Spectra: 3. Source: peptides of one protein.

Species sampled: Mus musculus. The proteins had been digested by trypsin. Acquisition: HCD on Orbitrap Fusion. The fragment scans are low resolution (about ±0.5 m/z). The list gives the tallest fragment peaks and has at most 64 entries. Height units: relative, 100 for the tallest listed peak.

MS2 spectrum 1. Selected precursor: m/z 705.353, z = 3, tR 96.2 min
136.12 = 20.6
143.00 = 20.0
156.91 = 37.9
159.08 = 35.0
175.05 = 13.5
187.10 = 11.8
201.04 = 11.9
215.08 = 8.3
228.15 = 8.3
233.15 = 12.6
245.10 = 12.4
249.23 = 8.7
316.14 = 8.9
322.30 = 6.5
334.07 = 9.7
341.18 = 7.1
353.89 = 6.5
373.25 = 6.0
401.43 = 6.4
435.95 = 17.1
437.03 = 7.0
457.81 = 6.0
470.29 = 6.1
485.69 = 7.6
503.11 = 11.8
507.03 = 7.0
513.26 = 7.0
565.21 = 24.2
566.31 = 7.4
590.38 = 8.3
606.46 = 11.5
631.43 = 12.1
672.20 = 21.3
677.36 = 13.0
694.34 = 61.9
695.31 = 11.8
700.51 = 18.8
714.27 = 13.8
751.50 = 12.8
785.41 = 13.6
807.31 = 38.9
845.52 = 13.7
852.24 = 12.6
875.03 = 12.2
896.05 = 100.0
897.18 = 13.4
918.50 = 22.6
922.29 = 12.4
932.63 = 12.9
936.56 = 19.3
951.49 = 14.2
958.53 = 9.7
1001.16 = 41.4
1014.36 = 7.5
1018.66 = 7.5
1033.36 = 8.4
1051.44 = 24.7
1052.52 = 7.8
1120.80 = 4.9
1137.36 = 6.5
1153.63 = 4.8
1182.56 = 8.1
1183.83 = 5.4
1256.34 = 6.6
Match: FLKELTLSMDELEENFR, 0.99
Identified fragments: 156.91 is y1-H2O | 175.05 is y1 | 233.15 is a2 | 316.14 is b5²⁺ | 322.30 is y2 | 457.81 is b8-H2O²⁺ | 565.21 is y4 | 566.31 is y4 13C | 631.43 is b5 | 694.34 is y5 | 695.31 is y5 13C | 714.27 is b6-H2O | 807.31 is y6 | 845.52 is b7 | 918.50 is y15-H2O²⁺ or y7-H2O | 932.63 is b8 | 936.56 is y7 | 1051.44 is y8 | 1052.52 is y8 13C | 1182.56 is y9

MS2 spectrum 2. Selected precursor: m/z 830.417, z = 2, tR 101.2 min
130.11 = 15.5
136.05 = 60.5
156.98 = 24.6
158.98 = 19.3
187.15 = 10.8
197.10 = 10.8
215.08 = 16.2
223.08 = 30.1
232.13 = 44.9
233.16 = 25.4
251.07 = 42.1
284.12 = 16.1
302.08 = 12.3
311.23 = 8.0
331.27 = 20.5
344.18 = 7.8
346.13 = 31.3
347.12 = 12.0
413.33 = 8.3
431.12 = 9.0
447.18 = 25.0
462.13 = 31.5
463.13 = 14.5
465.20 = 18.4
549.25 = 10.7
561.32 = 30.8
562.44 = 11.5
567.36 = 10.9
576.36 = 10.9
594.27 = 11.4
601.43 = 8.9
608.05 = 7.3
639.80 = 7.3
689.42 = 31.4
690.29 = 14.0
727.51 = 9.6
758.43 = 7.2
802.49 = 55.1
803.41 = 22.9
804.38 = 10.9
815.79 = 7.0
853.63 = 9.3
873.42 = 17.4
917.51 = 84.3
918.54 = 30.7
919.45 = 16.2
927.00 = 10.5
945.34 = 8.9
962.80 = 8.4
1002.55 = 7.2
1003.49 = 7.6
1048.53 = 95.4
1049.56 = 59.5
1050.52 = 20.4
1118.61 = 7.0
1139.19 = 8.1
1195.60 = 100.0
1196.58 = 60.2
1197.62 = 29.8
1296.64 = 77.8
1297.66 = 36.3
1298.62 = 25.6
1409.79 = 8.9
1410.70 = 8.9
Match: YSLTFMDLQVMVGR, 0.99
Identified fragments: 215.08 is y2-NH3 | 223.08 is a2 | 232.13 is y2 | 251.07 is b2 | 331.27 is y3 | 346.13 is b3-H2O | 447.18 is b4-H2O | 462.13 is y4 | 465.20 is b4 | 561.32 is y5 | 562.44 is y5 13C | 594.27 is b5-H2O | 639.80 is y11-H2O²⁺ | 689.42 is y6 | 690.29 is y6 13C | 802.49 is y7 | 803.41 is y7 13C | 917.51 is y8 | 918.54 is y8 13C | 1048.53 is y9 | 1049.56 is y9 13C | 1195.60 is y10 | 1196.58 is y10 13C | 1296.64 is y11 | 1297.66 is y11 13C | 1409.79 is y12

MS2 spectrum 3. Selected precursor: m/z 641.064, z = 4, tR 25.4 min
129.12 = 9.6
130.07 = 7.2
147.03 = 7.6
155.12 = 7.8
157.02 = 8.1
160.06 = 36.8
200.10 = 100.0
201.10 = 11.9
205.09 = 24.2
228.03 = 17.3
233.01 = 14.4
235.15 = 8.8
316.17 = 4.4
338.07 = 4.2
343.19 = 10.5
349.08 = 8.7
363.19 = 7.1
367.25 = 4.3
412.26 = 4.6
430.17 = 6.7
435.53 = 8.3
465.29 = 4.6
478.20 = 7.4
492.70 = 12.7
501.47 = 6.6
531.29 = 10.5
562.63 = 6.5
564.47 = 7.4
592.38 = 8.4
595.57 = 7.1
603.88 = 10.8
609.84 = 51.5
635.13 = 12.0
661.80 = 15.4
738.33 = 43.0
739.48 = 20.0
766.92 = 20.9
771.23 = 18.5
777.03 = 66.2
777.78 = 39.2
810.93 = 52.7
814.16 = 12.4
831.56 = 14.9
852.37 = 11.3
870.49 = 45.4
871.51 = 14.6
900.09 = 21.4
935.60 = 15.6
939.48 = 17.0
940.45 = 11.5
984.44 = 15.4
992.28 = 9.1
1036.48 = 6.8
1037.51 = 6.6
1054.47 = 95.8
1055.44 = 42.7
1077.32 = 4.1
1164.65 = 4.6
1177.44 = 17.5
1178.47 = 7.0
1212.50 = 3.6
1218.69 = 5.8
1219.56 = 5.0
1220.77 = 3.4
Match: MTGTGMLAHEGSAVPHNPNKPSATR, 0.99
Identified fragments: 157.02 is y1-H2O | 205.09 is a2 | 233.01 is b2 | 363.19 is a4 | 430.17 is b5-H2O | 492.70 is y9²⁺ or y14³⁺ | 531.29 is y5 | 609.84 is y11²⁺ | 635.13 is b19³⁺ | 661.80 is y19³⁺ | 738.33 is y14²⁺ | 766.92 is y15²⁺ | 777.03 is y23³⁺ | 810.93 is y24³⁺ | 831.56 is y16²⁺ | 852.37 is y8-H2O | 870.49 is y8 | 871.51 is y8 13C | 900.09 is y17²⁺ | 935.60 is y18²⁺ | 984.44 is y9 | 992.28 is y19²⁺ | 1218.69 is y11 | 1219.56 is y11 13C

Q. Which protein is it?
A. Vacuolar protein sorting 13D (Vps13d, B1ART2).